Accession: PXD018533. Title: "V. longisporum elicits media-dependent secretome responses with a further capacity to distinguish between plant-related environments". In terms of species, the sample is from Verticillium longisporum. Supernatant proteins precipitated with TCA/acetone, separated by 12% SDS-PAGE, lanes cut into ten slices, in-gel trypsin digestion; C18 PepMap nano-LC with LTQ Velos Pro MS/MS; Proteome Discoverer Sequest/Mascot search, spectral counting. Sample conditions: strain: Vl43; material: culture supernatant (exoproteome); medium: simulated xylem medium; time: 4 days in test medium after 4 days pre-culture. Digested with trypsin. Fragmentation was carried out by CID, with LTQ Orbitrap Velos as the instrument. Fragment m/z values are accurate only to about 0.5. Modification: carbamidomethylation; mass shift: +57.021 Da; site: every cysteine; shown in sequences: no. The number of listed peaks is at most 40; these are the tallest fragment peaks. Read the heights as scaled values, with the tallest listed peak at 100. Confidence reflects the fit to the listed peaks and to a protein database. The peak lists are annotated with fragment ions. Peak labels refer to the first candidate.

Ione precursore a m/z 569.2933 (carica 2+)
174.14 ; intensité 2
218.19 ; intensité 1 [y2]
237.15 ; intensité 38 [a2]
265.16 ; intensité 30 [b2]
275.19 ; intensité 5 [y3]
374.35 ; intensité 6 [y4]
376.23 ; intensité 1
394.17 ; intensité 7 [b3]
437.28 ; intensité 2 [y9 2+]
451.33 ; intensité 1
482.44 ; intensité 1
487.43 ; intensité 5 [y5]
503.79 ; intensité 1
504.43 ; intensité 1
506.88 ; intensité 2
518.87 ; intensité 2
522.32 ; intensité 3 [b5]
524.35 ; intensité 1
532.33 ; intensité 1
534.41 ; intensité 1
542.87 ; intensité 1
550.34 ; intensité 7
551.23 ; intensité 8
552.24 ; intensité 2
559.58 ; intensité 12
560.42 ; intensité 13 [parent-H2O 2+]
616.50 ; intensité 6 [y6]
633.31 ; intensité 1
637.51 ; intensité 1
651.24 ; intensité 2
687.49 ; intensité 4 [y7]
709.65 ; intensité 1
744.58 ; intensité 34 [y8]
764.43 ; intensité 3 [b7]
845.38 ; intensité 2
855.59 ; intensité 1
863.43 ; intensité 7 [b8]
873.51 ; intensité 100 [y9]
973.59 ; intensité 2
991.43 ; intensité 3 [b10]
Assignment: TYEGAEIVGAK (99%)
Residues the ladder does not order: T1-Y2